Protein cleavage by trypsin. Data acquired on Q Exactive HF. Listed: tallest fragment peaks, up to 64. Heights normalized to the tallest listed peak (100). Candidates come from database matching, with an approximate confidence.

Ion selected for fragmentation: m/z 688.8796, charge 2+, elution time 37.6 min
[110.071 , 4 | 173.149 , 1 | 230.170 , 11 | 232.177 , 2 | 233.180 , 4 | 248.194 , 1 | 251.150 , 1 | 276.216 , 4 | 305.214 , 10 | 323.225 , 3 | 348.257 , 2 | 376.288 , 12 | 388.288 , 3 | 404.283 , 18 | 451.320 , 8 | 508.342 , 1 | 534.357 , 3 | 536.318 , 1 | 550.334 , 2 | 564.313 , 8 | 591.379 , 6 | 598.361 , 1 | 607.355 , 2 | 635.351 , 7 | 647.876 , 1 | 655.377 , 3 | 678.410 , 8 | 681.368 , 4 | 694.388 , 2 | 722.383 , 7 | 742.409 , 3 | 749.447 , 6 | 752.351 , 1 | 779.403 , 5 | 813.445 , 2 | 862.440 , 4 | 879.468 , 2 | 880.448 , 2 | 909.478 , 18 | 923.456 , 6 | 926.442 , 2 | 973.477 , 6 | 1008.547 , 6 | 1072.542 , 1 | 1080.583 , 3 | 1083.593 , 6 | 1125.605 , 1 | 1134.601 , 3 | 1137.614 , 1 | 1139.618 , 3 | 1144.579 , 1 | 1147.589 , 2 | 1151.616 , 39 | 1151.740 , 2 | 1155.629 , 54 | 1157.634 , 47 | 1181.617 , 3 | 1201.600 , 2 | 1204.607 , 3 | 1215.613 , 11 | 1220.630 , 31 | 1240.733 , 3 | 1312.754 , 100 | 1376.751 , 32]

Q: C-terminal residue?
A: Residue: lysine (K).

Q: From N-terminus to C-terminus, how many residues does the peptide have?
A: It contains 7 residues.

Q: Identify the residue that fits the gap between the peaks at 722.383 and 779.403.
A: Observed difference: 57.020. Matching residue: glycine (G). Residue mass: 57.021.

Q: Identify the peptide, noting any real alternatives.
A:
1. (tmtpro)-VC(cam)ASGM(ox)K(tmtpro) (99%)

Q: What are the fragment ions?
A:
- whole tag, 305.214
- a1, 376.288
- b1, 404.283
- y1, 451.320
- y2-CH4SO, 534.357
- a2, 536.318
- b2, 564.313
- y3-CH4SO, 591.379
- y2, 598.361
- a3, 607.355
- b3, 635.351
- y3, 655.377
- y4-CH4SO, 678.410
- a4, 694.388
- b4, 722.383
- y4, 742.409
- y5-CH4SO, 749.447
- b5, 779.403
- y5, 813.445
- b6-CH4SO, 862.440
- y6-CH4SO, 909.478
- b6, 926.442
- y6, 973.477
- precursor, 1376.751

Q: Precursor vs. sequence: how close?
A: Calculation gives m/z 688.8797, hence an error of -0.2 ppm.

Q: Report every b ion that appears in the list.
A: b1, b2, b3, b4, b5 and b6.

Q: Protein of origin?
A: Acetyl-CoA acetyltransferase, mitochondrial (Acat1, P17764), residues 122 to 128.